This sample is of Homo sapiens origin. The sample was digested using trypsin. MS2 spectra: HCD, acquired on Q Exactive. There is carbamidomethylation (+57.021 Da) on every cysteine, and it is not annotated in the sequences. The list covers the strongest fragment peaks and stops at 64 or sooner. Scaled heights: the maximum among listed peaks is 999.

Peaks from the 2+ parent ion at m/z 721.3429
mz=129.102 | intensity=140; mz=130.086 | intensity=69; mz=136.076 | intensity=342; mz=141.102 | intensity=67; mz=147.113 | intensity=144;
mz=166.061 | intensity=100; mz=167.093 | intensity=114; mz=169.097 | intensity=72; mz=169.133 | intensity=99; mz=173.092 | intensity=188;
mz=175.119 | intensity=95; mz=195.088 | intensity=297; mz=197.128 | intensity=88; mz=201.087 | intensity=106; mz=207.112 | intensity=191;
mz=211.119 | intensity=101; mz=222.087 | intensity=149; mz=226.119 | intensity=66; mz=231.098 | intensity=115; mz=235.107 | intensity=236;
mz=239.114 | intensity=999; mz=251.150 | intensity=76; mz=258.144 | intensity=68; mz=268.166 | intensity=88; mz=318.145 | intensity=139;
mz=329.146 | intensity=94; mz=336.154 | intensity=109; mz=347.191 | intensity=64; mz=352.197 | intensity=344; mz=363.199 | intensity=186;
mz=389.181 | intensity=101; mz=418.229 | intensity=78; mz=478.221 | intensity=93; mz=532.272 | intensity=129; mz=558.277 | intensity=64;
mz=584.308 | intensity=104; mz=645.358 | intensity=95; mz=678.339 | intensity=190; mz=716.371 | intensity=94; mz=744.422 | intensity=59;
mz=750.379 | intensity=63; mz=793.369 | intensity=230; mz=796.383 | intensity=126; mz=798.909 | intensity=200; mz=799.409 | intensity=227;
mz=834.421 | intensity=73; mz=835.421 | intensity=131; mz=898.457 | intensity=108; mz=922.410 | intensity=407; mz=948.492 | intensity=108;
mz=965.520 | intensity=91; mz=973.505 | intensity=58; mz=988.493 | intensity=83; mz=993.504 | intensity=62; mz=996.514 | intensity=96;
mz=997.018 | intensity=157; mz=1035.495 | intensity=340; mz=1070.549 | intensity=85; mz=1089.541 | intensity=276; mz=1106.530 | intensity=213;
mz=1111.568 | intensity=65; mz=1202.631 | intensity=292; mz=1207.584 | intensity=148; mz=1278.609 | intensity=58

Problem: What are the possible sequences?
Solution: {"YATALEDTVDTSR": "99%"}

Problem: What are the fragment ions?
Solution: 136.076 -> immonium Y; 175.119 -> y1; 207.112 -> a2; 235.107 -> b2; 318.145 -> b3-18; 336.154 -> b3; 363.199 -> y3; 389.181 -> b4-18; 478.221 -> y4; 678.339 -> y6; 793.369 -> y7; 922.410 -> y8; 1035.495 -> y9; 1106.530 -> y10; 1207.584 -> y11; 1278.609 -> y12